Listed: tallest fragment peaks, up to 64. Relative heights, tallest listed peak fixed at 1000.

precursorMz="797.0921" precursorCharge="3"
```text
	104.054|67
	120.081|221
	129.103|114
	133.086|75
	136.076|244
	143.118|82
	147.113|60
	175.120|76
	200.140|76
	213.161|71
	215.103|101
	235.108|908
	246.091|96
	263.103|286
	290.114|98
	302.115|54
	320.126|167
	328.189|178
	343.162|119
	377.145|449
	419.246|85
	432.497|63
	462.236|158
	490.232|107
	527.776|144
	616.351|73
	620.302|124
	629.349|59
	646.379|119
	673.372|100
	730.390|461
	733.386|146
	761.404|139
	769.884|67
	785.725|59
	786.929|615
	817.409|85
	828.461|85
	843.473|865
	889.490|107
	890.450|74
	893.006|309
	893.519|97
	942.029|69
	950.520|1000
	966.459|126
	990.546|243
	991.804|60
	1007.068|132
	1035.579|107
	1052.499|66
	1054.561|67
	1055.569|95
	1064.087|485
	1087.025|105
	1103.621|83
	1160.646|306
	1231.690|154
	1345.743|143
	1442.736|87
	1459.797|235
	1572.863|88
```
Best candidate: DFGGIDVLINNAGITKDNLLMR
Match probability: 99%
Elemental formula: C104H173N29O33S
Calculated mass: 2388.2471 Da
Error: +3.1 ppm
Explained intensity: 81%
Backbone bonds with an ion: 18 of 21
Protein: 3-oxoacyl-[acyl-carrier-protein] reductase (Celly_2962, F0RCP7)
Specificity: one end was not made by the enzyme
Order not fixed by the main ion series: D1-F2, N18-L19, L20-M21
Explained peaks:
104.054	imm M
120.081	imm F
175.120	y1
213.161	VL internal
215.103	DV internal
235.108	a2
263.103	b2
302.115	b3-H2O
320.126	b3
328.189	IDV internal
343.162	DNL internal
377.145	b4
419.246	y3
462.236	a5
490.232	b5
616.351	y11 2+
629.349	y5-NH3
646.379	y5
673.372	y12 2+
730.390	y13 2+
761.404	y6
786.929	y14 2+
817.409	b8
843.473	y15 2+
889.490	y7
893.006	y16 2+
942.029	y17-NH3 2+
950.520	y17 2+
990.546	y8
1007.068	y18 2+
1035.579	y19 2+
1055.569	y20-NH3 2+
1064.087	y20 2+
1103.621	y9
1160.646	y10
1231.690	y11
1345.743	y12
1442.736	y13-NH3
1459.797	y13
1572.863	y14

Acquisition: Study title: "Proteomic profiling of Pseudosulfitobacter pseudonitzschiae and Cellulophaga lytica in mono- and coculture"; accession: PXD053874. The study's record names Cellulophaga lytica and Pseudosulfitobacter pseudonitzschiae. The study examines how coculture on agar affects the proteomes of the marine bacteria Pseudosulfitobacter pseudonitzschiae SW and Cellulophaga lytica PlyA2, which interact through microbial hitchhiking. Monocultures of each strain and cocultures were grown on rich marine agar, with four biological replicate plates per condition, and analysed by label-free shotgun proteomics. Sample conditions: material: cells from agar colonies; medium: RMAR agar (1.2% agar). Proteolysis: trypsin. Acquisition details: instrument Orbitrap Exploris 480, fragmentation HCD.